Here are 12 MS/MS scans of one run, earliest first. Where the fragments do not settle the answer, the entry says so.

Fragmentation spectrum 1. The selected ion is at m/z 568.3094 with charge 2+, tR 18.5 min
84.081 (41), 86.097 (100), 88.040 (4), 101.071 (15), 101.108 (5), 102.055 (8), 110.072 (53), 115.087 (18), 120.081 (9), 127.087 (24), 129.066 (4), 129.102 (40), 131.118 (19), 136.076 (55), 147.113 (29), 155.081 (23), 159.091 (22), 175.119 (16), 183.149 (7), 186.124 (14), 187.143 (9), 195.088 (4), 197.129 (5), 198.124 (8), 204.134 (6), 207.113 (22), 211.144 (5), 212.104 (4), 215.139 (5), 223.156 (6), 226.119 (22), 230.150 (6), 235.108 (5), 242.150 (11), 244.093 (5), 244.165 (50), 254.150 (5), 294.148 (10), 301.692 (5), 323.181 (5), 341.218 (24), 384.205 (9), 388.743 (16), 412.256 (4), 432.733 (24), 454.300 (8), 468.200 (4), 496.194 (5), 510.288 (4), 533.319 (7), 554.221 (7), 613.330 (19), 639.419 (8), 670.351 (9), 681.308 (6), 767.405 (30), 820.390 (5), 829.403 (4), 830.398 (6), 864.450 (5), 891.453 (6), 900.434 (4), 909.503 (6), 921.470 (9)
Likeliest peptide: DGWHGKPLPK at M+1 - 0.99
Elemental formula: C53H79N15O13
Theoretical neutral mass: 1133.5982 Da
Protein match: transketolase (TKT, A0A8P0P403)
Assigned peaks:
  84.081 imm(K-NH3)
  86.097 imm(L/I)
  88.040 a1
  101.108 imm(K)
  110.072 imm(H)
  129.102 y1-H2O
  147.113 y1
  159.091 imm(W)
  244.165 y2
  323.181 int. HGK
  388.743 y7++
  454.300 y4
  468.200 a4
  496.194 b4
  510.288 y9++
  639.419 y6
  681.308 b6
  891.453 b8

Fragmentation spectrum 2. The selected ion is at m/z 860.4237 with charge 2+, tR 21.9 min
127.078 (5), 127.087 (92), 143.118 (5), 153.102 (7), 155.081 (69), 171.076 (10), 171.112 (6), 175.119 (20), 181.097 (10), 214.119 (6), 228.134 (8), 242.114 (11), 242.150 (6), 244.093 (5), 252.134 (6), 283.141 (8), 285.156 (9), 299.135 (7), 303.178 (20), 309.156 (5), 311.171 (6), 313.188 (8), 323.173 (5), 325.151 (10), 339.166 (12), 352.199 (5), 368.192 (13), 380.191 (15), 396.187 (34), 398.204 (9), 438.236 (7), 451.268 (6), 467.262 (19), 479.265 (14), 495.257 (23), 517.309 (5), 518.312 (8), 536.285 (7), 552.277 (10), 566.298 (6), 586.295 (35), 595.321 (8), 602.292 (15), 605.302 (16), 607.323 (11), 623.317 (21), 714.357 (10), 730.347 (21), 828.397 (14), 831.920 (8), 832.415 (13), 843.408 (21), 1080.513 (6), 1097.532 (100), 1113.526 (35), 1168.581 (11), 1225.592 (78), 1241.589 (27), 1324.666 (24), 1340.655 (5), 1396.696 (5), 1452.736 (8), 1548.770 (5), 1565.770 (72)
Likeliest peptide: GPP[Oxidation]GAVGAP[Oxidation]GVNGAPGEAGR - 0.70
Assigned peaks:
  127.087 a2
  143.118 int. AV-CO
  155.081 b2
  171.076 int. P[Oxidation]G
  171.112 int. AV
  175.119 y1
  214.119 int. VN
  228.134 int. GAV
  242.114 int. P[Oxidation]GA
  283.141 int. GAPG
  285.156 int. GAVG
  299.135 int. GAP[Oxidation]G
  303.178 y3
  325.151 b4
  339.166 int. PP[Oxidation]GA
  368.192 a5
  396.187 b5
  398.204 int. P[Oxidation]GAVG
  438.236 int. PP[Oxidation]GAV
  467.262 a6
  495.257 b6
  552.277 b7
  586.295 y6
  595.321 a8
  605.302 b8-H2O
  623.317 b8
  714.357 y8
  828.397 y9
  831.920 y19++
  832.415 y19++ isotope
  1080.513 y12-NH3
  1097.532 y12
  1168.581 y13
  1225.592 y14
  1324.666 y15
  1452.736 y17
  1565.770 y18

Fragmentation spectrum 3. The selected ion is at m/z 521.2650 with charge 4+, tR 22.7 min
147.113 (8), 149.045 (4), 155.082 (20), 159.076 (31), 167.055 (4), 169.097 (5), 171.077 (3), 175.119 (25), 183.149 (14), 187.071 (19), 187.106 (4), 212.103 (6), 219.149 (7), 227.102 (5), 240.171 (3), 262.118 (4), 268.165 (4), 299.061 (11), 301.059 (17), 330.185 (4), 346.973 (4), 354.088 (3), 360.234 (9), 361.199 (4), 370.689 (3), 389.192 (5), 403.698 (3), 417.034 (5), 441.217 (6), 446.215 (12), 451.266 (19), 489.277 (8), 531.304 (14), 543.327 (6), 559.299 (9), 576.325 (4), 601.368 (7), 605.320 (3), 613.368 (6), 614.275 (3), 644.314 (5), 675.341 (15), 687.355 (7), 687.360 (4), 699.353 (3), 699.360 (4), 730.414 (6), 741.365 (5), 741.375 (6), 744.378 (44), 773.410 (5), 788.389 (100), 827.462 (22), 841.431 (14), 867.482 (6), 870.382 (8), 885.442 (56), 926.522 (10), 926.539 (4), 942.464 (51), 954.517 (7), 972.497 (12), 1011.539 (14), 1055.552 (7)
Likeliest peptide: GEPGPHGIQGPIGPP[Oxidation]GEEGKR - 0.75
Assigned peaks:
  155.082 int. PG
  159.076 a2
  171.077 int. P[Oxidation]G
  175.119 y1
  187.071 b2
  227.102 int. EP
  268.165 int. GPI
  360.234 y3
  389.192 int. PGPH
  446.215 int. PGPHG
  489.277 y4
  559.299 int. PGPHGI
  605.320 y12++
  614.275 int. P[Oxidation]GEEGK
  675.341 y6
  788.389 y7
  885.442 y8
  942.464 y9
  1055.552 y10

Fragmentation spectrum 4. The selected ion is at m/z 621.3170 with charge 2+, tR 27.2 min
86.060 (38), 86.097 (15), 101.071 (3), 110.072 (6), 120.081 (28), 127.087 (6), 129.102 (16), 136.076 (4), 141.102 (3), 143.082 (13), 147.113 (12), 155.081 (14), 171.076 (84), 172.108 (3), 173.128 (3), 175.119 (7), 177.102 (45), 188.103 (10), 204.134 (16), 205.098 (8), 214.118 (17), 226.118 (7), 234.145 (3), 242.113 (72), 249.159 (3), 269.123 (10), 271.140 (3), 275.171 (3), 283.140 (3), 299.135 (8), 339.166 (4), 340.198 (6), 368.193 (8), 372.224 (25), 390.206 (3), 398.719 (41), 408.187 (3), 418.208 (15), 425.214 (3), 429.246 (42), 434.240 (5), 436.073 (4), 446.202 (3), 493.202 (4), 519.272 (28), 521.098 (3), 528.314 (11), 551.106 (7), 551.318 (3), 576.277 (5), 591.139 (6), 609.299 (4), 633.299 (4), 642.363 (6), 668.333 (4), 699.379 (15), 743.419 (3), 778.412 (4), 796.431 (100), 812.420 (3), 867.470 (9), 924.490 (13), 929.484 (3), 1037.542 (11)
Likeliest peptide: GFP[Oxidation]GAPGNVGPAGK - 0.90
Elemental formula: C55H84N16O17
Theoretical neutral mass: 1240.6200 Da
Precursor mass error: -0.5 ppm
Protein match: Collagen alpha-2(I) chain (COL1A2, O46392)
Assigned peaks:
  120.081 imm(F)
  127.087 int. PG-CO
  129.102 y1-H2O
  143.082 int. P[Oxidation]G-CO
  147.113 y1
  155.081 int. PG
  171.076 int. P[Oxidation]G
  177.102 a2
  204.134 y2
  205.098 b2
  214.118 int. NV
  226.118 int. GAP
  242.113 int. P[Oxidation]GA
  269.123 int. PGN
  271.140 int. GNV
  275.171 y3
  283.140 int. GAPG
  339.166 int. P[Oxidation]GAP
  368.193 int. PGNV
  372.224 y4
  390.206 y9-NH3++
  398.719 y9++
  418.208 a5
  425.214 int. PGNVG
  429.246 y5
  434.240 y10++
  446.202 b5
  519.272 y12++
  528.314 y6
  642.363 y7
  699.379 y8
  796.431 y9
  867.470 y10
  924.490 y11
  1037.542 y12

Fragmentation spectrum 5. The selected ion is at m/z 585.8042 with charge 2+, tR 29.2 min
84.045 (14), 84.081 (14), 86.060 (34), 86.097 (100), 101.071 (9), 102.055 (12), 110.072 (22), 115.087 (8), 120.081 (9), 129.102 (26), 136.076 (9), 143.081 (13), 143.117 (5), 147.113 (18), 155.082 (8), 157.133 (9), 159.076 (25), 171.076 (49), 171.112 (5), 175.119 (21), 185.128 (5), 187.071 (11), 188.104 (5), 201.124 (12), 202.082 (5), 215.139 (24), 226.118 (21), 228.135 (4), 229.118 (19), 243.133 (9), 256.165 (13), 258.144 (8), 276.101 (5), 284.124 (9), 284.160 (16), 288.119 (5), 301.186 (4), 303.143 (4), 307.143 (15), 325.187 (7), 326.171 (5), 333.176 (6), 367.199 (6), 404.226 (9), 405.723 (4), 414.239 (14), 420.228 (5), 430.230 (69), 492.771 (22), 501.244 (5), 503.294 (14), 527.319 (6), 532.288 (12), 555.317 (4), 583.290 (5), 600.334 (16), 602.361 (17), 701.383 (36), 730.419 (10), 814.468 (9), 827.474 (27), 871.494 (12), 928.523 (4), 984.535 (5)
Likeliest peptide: GEP[Oxidation]GITGLPGEK - 0.75
Assigned peaks:
  84.045 imm(E-H2O)
  84.081 imm(K-NH3)
  86.097 imm(L/I)
  102.055 imm(E)
  129.102 y1-H2O
  147.113 y1
  159.076 a2
  187.071 b2
  258.144 y2-H2O
  284.124 int. PGE
  284.160 int. P[Oxidation]GI
  325.187 int. GLPG
  333.176 y3
  430.230 y4
  492.771 y10++
  555.317 int. P[Oxidation]GITGL
  600.334 y6
  701.383 y7
  814.468 y8
  871.494 y9
  984.535 y10

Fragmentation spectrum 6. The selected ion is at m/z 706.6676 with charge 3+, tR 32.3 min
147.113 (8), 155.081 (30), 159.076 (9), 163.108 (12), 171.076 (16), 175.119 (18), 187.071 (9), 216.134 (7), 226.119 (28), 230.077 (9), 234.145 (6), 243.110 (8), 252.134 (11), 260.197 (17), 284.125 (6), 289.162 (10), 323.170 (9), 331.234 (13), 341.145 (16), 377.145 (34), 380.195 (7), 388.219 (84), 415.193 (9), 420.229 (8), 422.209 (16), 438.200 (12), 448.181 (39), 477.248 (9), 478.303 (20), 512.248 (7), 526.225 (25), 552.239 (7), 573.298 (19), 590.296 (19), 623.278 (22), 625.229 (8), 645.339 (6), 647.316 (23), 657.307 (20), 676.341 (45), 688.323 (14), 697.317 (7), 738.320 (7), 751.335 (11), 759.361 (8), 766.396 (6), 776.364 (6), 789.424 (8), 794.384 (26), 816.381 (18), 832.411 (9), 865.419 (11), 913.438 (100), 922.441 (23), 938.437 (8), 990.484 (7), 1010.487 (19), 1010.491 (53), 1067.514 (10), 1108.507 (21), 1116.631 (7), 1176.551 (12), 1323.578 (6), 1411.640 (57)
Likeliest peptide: GEPGPP[Oxidation]GPAGFAGPPGADGQP[Oxidation]GAK - 0.70; alternatively GEPGPPGP[Oxidation]AGFAGPPGADGQP[Oxidation]GAK - 0.05
The site of the modification is ambiguous.
Assigned peaks (first sequence):
  147.113 y1
  159.076 a2
  187.071 b2
  226.119 int. GPA
  252.134 int. PGP
  284.125 b3
  323.170 int. AGPP
  341.145 b4
  388.219 y4
  438.200 b5
  526.225 int. PGADGQ
  573.298 y6
  688.323 y7
  759.361 y8
  776.364 b9
  816.381 y9
  913.438 y10
  1010.491 y11
  1067.514 y12
  1108.507 b13

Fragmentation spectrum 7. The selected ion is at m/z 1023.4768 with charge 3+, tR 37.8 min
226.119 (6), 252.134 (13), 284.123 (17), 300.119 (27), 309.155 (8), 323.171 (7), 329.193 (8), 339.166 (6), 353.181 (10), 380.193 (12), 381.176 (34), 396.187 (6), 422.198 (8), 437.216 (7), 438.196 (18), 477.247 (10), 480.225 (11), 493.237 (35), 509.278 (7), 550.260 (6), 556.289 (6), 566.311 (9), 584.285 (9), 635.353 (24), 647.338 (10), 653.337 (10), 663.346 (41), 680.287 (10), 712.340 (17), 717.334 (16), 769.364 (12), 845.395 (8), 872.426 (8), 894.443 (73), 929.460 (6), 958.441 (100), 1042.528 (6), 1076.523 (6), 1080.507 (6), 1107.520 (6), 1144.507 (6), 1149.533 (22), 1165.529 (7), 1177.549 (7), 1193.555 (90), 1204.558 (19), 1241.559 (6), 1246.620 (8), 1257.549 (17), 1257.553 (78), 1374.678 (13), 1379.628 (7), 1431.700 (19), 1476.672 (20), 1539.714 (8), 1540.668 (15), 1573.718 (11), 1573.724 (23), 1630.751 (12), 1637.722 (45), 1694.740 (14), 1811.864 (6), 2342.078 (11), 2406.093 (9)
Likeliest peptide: GLP[Oxidation]GPPGAPGPQGFQGPPGEP[Oxidation]GEP[Oxidation]GASGP[Oxidation]MGPR - 0.35
Assigned peaks:
  226.119 int. PGA
  252.134 int. GPP
  284.123 int. PGE
  300.119 int. GEP[Oxidation]
  309.155 int. GPPG
  323.171 b4-H2O
  329.193 y3
  380.193 int. PGPQ
  381.176 int. PPGE
  437.216 int. PGPQG
  477.247 int. PPGAPG
  493.237 int. P[Oxidation]GPPGA
  584.285 int. PGPQGF
  635.353 a8
  663.346 b8
  717.334 y7
  845.395 y9
  958.441 y10
  1042.528 b12
  1144.507 y12
  1246.620 b14
  1257.553 y13
  1374.678 b15
  1431.700 b16
  1540.668 y16
  1637.722 y17
  1694.740 y18
  1811.864 b20
  2406.093 y25

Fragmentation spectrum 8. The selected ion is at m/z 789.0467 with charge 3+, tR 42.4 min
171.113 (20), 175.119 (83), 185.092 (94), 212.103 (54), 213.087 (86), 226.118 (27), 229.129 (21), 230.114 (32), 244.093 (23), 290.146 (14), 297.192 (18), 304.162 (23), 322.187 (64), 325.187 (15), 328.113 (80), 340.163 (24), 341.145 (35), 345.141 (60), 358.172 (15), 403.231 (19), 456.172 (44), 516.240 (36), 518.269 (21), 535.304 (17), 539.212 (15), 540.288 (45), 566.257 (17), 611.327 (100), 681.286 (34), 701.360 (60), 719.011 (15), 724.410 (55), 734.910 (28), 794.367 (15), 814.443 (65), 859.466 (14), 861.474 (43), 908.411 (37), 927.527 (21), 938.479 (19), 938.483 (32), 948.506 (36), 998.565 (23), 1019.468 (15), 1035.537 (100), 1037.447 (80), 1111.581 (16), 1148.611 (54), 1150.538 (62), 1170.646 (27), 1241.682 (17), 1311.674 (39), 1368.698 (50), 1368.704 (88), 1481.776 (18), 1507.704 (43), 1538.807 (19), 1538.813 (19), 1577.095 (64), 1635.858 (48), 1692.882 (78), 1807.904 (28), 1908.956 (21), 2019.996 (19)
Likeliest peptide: DPDQTDGPGLGYLSSHIAHVER at M+1 - 0.99
Elemental formula: C101H154N30O36
Theoretical neutral mass: 2363.1142 Da
Protein match: Gelsolin (GSN, A0A8I3P0N3)
Assigned peaks:
  171.113 int. GL
  175.119 y1
  185.092 a2
  212.103 int. GPG
  213.087 b2
  230.114 int. QT
  244.093 int. DQ
  304.162 y2
  322.187 int. HIA
  325.187 int. GPGL
  328.113 b3
  341.145 int. PDQ
  345.141 int. DQT
  403.231 y3
  456.172 b4
  518.269 y9++
  539.212 b5-H2O
  540.288 y4
  611.327 y5
  724.410 y6
  861.474 y7
  948.506 y8
  1035.537 y9
  1148.611 y10
  1311.674 y11
  1368.704 y12
  1481.776 y13
  1538.807 y14
  1635.858 y15
  1692.882 y16
  1807.904 y17
  1908.956 y18
  2019.996 y19-NH3

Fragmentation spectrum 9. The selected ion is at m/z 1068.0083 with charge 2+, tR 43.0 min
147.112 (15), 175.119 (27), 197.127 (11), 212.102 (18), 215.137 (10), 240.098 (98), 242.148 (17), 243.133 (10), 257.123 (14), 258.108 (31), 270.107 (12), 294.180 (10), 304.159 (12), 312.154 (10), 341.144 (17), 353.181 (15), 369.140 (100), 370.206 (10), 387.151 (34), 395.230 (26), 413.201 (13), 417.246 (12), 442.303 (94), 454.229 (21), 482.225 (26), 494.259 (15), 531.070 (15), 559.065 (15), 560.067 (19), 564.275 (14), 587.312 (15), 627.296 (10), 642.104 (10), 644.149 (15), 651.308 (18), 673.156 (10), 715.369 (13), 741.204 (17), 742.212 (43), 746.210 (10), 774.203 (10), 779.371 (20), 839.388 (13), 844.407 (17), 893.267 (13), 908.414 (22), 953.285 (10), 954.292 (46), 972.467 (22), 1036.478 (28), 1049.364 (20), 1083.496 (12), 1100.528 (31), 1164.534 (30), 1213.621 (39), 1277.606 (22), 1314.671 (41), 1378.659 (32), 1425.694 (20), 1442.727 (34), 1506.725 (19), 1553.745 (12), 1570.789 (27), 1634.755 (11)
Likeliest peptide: EQELQQTLQQEQSM[Oxidation]LER at M+1 - 0.99
Elemental formula: C86H144N26O35S
Theoretical neutral mass: 2133.0008 Da
Protein match: Plectin (PLEC, A0A8I3N0L9)
Assigned peaks:
  175.119 y1
  240.098 b2-H2O
  258.108 b2
  304.159 y2
  369.140 b3-H2O
  370.206 int. LQQ
  387.151 b3
  417.246 y3
  482.225 b4-H2O
  564.275 y4
  587.312 y5-CH4SO
  651.308 y5
  715.369 y6-CH4SO
  779.371 y6
  839.388 b7-H2O
  908.414 y7
  1036.478 y8
  1100.528 y9-CH4SO
  1164.534 y9
  1213.621 y10-CH4SO
  1277.606 y10
  1314.671 y11-CH4SO
  1378.659 y11
  1442.727 y12-CH4SO
  1506.725 y12
  1570.789 y13-CH4SO
  1634.755 y13

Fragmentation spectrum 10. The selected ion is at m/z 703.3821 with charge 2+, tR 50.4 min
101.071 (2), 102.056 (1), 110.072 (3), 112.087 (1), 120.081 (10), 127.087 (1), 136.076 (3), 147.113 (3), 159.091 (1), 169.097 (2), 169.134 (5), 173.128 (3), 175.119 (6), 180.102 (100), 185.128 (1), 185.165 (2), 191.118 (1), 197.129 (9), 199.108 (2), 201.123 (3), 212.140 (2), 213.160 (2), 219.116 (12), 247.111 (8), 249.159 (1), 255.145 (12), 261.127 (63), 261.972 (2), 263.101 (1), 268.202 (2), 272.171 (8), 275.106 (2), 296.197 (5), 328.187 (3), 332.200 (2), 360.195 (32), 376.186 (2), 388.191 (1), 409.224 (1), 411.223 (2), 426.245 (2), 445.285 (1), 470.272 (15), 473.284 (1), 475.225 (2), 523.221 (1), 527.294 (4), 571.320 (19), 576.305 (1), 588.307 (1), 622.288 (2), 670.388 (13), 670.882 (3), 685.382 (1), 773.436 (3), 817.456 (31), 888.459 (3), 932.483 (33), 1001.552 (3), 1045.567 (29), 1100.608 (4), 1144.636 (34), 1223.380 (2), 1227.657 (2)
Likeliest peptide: IM[Oxidation]VLDFVTPTPR at M+1 - 0.99
Elemental formula: C64H105N15O18S
Theoretical neutral mass: 1403.7483 Da
Protein match: Thioredoxin reductase 1, cytoplasmic (TXNRD1, A0A8C0S6H7)
Assigned peaks:
  112.087 imm(R-NH3)
  120.081 imm(F)
  173.128 int. VT-CO
  175.119 y1
  185.165 int. VL-CO
  197.129 b2-CH4SO
  199.108 int. TP
  201.123 int. VT
  213.160 int. VL
  219.116 int. M[Oxidation]V-CO
  247.111 int. M[Oxidation]V
  255.145 y2-NH3
  261.127 b2
  263.101 int. DF
  272.171 y2
  296.197 b3-CH4SO
  328.187 int. VLD
  332.200 a3
  360.195 b3
  376.186 int. LDF
  445.285 a4
  470.272 y4
  473.284 b4
  475.225 int. M[Oxidation]VLD
  571.320 y5
  588.307 b5
  670.388 y6
  670.882 precursor-CH4SO++
  817.456 y7
  932.483 y8
  1045.567 y9
  1144.636 y10

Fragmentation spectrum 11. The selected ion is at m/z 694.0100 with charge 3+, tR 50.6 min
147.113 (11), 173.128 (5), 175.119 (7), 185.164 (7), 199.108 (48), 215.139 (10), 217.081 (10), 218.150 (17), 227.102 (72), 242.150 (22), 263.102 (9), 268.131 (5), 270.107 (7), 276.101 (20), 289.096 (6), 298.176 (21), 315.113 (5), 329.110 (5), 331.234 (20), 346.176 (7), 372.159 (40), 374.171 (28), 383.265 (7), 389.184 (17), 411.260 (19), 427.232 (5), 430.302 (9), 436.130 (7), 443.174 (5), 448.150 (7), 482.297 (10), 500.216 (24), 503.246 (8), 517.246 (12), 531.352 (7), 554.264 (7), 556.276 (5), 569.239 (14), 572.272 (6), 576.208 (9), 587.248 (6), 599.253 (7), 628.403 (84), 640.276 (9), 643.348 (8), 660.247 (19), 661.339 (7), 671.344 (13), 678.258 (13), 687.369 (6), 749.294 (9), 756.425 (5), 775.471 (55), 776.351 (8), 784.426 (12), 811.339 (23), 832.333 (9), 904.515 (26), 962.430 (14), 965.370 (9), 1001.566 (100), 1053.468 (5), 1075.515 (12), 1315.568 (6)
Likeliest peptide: ELM[Oxidation]QC[Carbamidomethyl]ATDLPEFPTVLAK at M+1 - 0.99
Elemental formula: C91H147N21O30S2
Theoretical neutral mass: 2078.0064 Da
Assigned peaks:
  147.113 y1
  199.108 int. PT
  215.139 a2
  217.081 int. TD
  218.150 y2
  227.102 int. PE
  276.101 int. M[Oxidation]Q
  289.096 int. QC[Carbamidomethyl]
  298.176 int. PTV
  331.234 y3
  346.176 int. FPT
  372.159 b3-H2O
  374.171 int. PEF
  389.184 int. LM[Oxidation]Q
  411.260 int. PTVL
  430.302 y4
  436.130 int. M[Oxidation]QC[Carbamidomethyl]
  448.150 int. C[Carbamidomethyl]ATD
  482.297 int. PTVLA
  500.216 b4-H2O
  531.352 y5
  572.272 int. PEFPT
  628.403 y6
  660.247 b5-H2O
  671.344 int. PEFPTV
  678.258 b5
  749.294 b6
  775.471 y7
  832.333 b7-H2O
  904.515 y8
  965.370 b8
  1001.566 y9

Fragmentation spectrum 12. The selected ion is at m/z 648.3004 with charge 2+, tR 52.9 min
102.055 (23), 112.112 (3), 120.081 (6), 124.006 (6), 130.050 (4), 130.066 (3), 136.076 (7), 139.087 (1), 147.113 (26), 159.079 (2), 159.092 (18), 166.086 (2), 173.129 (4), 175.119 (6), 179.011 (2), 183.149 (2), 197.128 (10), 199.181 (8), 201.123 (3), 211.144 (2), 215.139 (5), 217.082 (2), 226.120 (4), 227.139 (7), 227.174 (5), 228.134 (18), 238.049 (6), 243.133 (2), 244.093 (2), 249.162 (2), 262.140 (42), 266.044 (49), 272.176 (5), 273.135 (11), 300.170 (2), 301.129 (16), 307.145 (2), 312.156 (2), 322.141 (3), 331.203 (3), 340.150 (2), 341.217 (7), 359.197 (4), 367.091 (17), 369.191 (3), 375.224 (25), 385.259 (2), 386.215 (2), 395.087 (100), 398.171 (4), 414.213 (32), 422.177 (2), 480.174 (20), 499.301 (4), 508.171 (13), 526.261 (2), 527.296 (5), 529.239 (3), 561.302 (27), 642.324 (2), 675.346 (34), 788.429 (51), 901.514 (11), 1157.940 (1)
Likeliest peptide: C[Trioxidation]NEIINWLDK - 0.85
Elemental formula: C55H86N14O20S
Theoretical neutral mass: 1294.5864 Da
Precursor mass error: -0.1 ppm
Assigned peaks:
  102.055 imm(E)
  124.006 a1
  147.113 y1
  159.092 imm(W)
  199.181 int. II-CO
  215.139 int. EI-CO
  227.174 int. II
  228.134 int. IN
  238.049 a2
  243.133 int. EI
  244.093 int. NE
  262.140 y2
  266.044 b2
  272.176 int. WL-CO
  273.135 int. NW-CO
  300.170 int. WL
  301.129 int. NW
  341.217 int. IIN
  367.091 a3
  375.224 y3
  395.087 b3
  414.213 int. INW
  480.174 a4
  508.171 b4
  527.296 int. IINW
  529.239 int. NWLD
  561.302 y4
  675.346 y5
  788.429 y6
  901.514 y7

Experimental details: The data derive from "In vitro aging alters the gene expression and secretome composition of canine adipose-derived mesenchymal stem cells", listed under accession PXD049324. Sample organism: Canis lupus familiaris. Recorded for this sample: strain: adipose-derived mesenchymal stem cells; material: secretome (conditioned culture medium); health: healthy donor; medium: serum-free DMEM low glucose, 48 h; extract: TCA/deoxycholate protein precipitation, trypsin digest. The peptides come from proteins digested with trypsin. MS used: Q Exactive Plus.